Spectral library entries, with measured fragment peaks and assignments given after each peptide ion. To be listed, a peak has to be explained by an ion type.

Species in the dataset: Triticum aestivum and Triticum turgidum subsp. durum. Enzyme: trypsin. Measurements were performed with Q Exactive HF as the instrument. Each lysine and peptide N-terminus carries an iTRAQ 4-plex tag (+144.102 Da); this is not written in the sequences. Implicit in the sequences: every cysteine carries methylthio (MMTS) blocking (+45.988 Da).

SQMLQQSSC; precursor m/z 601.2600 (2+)
101.071 24 immonium Q
104.053 7 immonium M
145.109 56 intact tag
168.014 13 y1+
232.143 8 b1+
255.046 16 y2+
342.188 5 b2-H2O+
360.199 47 b2+
463.247 28 a3+
491.240 100 b3+
604.323 78 b4+
732.377 55 b5+
860.446 12 b6+
Match confidence: secure, 99%